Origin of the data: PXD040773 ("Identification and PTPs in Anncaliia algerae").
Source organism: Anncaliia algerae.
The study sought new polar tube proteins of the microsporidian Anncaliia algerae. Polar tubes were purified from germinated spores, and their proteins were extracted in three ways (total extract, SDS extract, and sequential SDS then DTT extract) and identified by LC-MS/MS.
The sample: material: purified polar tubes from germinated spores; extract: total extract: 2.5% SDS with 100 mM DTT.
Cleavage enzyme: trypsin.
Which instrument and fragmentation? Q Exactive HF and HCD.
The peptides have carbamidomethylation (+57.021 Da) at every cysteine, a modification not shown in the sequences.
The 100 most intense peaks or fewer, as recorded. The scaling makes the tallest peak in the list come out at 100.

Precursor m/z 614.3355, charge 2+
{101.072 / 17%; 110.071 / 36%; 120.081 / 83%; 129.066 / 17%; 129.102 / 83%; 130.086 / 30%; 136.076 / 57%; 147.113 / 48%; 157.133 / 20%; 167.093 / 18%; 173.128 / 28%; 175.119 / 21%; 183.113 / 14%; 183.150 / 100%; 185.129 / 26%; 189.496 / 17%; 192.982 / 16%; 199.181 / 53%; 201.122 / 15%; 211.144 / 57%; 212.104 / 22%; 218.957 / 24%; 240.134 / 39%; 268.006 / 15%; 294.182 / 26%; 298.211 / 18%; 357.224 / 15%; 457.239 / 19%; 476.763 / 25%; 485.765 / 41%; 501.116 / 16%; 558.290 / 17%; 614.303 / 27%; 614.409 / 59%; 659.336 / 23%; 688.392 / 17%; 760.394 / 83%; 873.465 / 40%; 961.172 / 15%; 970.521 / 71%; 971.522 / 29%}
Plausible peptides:
- GSLPLTTTYFK, 0.99
Monoisotopic mass: 1226.6547 Da; Mass error: +1.4 ppm; Explained intensity: 66%; Bond coverage: 8 of 10; From protein: Uncharacterized protein (H312_00474, A0A059F4G8); Location: 371-381; Species: Anncaliia algerae; Neutral mass: 1226.656 Da
Peak annotations: 120.08 -> Imm-F, 129.10 -> y1-H2O, 130.09 -> y1-NH3, 136.08 -> Imm-Y, 147.11 -> y1, 173.13 -> internal SL-CO, 183.11 -> internal SL-H2O, 183.15 -> internal LP-CO, 201.12 -> internal SL, 211.14 -> internal LP, 240.13 -> b3-H2O, 294.18 -> y2, 457.24 -> y3, 476.76 -> y8-H2O++, 485.77 -> y8++, 558.29 -> y4, 659.34 -> y5, 760.39 -> y6, 873.47 -> y7, 970.52 -> y8, 971.52 -> y8 13C